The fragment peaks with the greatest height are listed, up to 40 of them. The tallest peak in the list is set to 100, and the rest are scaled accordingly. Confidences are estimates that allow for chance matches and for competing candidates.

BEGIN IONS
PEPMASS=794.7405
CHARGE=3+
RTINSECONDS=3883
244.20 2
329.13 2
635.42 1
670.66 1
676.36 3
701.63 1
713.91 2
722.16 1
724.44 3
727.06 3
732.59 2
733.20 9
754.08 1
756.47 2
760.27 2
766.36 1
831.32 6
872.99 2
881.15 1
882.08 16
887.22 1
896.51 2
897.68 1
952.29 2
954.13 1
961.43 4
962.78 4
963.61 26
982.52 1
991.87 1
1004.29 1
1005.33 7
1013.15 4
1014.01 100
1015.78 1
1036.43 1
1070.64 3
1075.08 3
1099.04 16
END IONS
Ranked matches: {"DAGITYTLTGHSERRTIFKES": "probable"}
Formula: C103H164N30O35
Monoisotopic mass: 2381.1975 Da
Precursor mass error: +0.9 ppm
Backbone bonds with an ion: 6 of 20
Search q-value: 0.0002
Observed mass: 2381.200 Da
Matched peaks: 724.44 = y6; 831.32 = y14^2; 1014.01 = y17^2; 676.36 = y17^3; 713.91 = y18^3; 1099.04 = y19^2; 733.20 = y19^3; 756.47 = y20^3; 329.13 = a4

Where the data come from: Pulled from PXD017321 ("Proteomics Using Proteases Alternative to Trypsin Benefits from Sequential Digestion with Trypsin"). The biological source of the sample is Schizosaccharomyces pombe OY26. Experimental condition: strain: oy26; material: whole cell lysate; extract: in-gel digest with AspN. The digest was prepared with Asp-N. Instrument and fragmentation method: LTQ Orbitrap Elite, CID. Expect fragment mass errors of up to 0.5 m/z.